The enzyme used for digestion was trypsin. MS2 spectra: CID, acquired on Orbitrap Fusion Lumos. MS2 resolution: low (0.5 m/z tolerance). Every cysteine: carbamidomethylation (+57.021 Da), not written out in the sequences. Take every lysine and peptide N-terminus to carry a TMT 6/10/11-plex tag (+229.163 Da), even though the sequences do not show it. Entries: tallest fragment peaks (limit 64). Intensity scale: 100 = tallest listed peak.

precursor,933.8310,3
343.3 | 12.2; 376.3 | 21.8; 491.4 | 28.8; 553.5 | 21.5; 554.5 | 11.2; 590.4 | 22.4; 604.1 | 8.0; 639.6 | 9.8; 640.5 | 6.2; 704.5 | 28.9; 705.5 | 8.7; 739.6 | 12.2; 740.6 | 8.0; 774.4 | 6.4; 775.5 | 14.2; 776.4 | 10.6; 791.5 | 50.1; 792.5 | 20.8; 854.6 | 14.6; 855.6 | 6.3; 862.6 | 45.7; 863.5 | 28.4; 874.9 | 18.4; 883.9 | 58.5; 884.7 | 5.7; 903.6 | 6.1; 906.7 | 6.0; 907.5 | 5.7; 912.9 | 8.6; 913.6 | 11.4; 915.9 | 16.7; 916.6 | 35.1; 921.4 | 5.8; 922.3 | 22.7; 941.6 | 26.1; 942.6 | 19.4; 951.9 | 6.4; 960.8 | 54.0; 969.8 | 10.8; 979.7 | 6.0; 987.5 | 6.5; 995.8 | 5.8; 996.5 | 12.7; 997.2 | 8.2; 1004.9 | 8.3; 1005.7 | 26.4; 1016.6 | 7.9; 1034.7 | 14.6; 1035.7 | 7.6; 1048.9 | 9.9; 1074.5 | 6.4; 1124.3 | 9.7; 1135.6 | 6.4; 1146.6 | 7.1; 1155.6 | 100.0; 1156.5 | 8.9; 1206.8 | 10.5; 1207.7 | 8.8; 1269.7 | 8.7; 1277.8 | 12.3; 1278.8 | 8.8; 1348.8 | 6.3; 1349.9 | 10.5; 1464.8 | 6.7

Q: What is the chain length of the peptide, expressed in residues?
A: 24 residues.

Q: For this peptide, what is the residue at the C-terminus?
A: Lysine (K).

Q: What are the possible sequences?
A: LPISVDSPPAAADSNTTAASNVDK (confident, 99%)

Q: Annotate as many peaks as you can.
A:
m/z 883.9: b16++
m/z 960.8: b18-H2O++
m/z 791.5: y5
m/z 862.6: y6
m/z 916.6: y7-NH3
m/z 704.5: y4
m/z 491.4: y2
m/z 863.5: y6 isotope
m/z 941.6: b7
m/z 590.4: y3
m/z 376.3: y1
m/z 553.5: b3
m/z 792.5: y5 isotope
m/z 942.6: b7 isotope
m/z 1034.7: y8
m/z 854.6: b6
m/z 1277.8: b11
m/z 739.6: b5
m/z 343.3: b1
m/z 913.6: a7
m/z 969.8: b18++
m/z 1206.8: b10
m/z 1048.9: b20++
m/z 639.6: b11++
m/z 1124.3: y21++
m/z 1278.8: b11 isotope
m/z 1207.7: b10 isotope
m/z 705.5: y4 isotope
m/z 604.1: b10++
m/z 1016.6: y8-H2O
m/z 1035.7: y8 isotope
m/z 774.4: y5-NH3
m/z 855.6: b6 isotope
m/z 1348.8: b12

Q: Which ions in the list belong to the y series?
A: y1, y2, y3, y4, y5, y6, y8 and y21.

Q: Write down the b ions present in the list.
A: b1, b3, b5, b6, b7, b10, b11, b12, b16, b18 and b20.